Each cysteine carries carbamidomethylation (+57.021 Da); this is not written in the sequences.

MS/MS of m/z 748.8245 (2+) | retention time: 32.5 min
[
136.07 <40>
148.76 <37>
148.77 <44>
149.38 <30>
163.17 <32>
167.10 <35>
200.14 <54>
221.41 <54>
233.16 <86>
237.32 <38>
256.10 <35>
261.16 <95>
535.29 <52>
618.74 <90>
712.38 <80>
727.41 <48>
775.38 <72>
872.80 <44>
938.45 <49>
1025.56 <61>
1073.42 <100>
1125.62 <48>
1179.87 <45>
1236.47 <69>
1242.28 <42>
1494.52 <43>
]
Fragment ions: immonium Y = 136.07; a2 = 233.16; b2 = 261.16; y11++ = 618.74; y10 = 1073.42; b11 = 1236.47
Proposed peptides:
#1 LFYGM[Oxidation]SSDTAM[Oxidation]NK [90%]
Monoisotopic mass: 1495.6323 Da
Matched intensity: 34%
Backbone bonds with an ion: 3 of 12
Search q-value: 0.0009
Stretches of unproven order: L1-F2, G4-M11, N12-K13

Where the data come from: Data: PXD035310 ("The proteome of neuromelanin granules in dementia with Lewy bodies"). The sample is from Homo sapiens. Proteins were cut into peptides with trypsin. For these measurements the instrument was Orbitrap Fusion Lumos and fragmentation was done by HCD.